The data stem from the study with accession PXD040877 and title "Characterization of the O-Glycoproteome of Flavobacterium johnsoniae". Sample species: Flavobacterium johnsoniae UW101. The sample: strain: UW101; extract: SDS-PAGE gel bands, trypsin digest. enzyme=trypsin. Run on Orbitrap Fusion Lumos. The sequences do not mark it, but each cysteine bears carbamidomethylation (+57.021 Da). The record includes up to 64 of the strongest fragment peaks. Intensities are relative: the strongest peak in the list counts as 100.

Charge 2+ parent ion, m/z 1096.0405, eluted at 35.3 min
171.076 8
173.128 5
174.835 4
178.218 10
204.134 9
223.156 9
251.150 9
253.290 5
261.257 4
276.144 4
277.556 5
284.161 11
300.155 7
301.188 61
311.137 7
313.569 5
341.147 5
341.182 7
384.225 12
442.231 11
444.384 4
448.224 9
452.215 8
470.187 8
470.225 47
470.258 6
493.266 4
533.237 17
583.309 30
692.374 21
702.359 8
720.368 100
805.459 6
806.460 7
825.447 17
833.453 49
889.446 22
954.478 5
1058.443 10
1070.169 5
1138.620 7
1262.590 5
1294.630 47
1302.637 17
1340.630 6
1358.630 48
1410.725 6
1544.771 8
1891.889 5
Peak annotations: y2 = 204.13; y3 = 301.19; y4 = 448.22; y9 = 889.45; y13 = 1358.63; b2 = 171.08; b3 = 284.16; b4 = 341.18; b5 = 470.23; b6 = 583.31; b7 = 720.37; b8 = 833.45; b12 = 1302.64; y4-CH4SO = 384.23; y9-CH4SO = 825.45; y13-CH4SO = 1294.63; y15-CH4SO = 1544.77; b5-H2O = 452.22; b7-H2O = 702.36; a5 = 442.23; a7 = 692.37; a8 = 805.46; int IH-CO = 223.16; int IH = 251.15; int IGE = 300.16; int PEN = 341.15; int PENE = 470.19
Leading candidate: (+26)-SGIGEIHIPENEPGSSIM(ox)PGK
Reliability: highly likely
Also possible: -
Monoisotopic mass: 2190.0627 Da | Bonds covered: 11 of 20 | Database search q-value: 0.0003 | Residues the ladder does not order: S1-G2, P9-E12, P13-I17, G20-K21